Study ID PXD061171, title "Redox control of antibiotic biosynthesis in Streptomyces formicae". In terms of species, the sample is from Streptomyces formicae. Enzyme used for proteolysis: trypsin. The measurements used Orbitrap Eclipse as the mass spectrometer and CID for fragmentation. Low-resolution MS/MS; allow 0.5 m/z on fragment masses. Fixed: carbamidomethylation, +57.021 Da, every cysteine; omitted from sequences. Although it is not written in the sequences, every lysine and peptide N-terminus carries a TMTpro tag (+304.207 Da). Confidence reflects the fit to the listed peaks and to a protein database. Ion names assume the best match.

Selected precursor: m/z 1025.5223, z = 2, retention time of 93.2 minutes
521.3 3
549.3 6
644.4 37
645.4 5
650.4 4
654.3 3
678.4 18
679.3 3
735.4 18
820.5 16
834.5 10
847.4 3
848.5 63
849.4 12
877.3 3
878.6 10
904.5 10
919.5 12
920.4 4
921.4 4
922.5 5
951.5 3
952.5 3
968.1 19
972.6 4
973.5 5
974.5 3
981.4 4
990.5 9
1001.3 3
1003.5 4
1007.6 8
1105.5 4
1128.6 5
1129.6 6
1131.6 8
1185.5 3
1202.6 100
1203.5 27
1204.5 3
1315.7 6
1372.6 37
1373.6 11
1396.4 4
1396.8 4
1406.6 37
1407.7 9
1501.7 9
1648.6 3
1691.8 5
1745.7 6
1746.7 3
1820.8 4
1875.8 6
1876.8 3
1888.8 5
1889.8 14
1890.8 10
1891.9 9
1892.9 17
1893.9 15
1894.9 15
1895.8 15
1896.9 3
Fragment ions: 644.4 = y5 | 919.5 = y7 +CD | 1105.5 = y9 +GE | 1202.6 = y10 +P | 1315.7 = y11 +L | 1372.6 = y12 +G | 1501.7 = y13 +E | 1648.6 = y14 +F | 549.3 = b2 +PF | 678.4 = b3 +E | 735.4 = b4 +G | 848.5 = b5 +L | 1131.6 = b8 +PGE | 1406.6 = b10 +CD | 1691.8 = b12 +WV | 1875.8 = b14 +AL | 1185.5 = y10-NH3 | 521.3 = a2 | 650.4 = a3 | 820.5 = a5 | 645.4 = y5 13C | 679.3 = b3 13C | 849.4 = b5 13C | 920.4 = y7 13C | 1203.5 = y10 13C | 1373.6 = y12 13C | 1407.7 = b10 13C | 1876.8 = b14 13C
Best hit: PFEGLPGECDWVALR, probability 0.99
Mods: only the fixed ones | Molecular formula: C87[13C]7H141N21[15N]2O26S | Monoisotopic mass: 2049.0314 Da | Mass error: -0.7 ppm | Bond coverage: 10 of 14 | Protein match: DUF5926 domain-containing protein (KY5_3971, A0A291QBA8) | Residues: 57-71 | Residues whose order the peaks leave open: G7-E8, C9-D10, W11-V12, A13-L14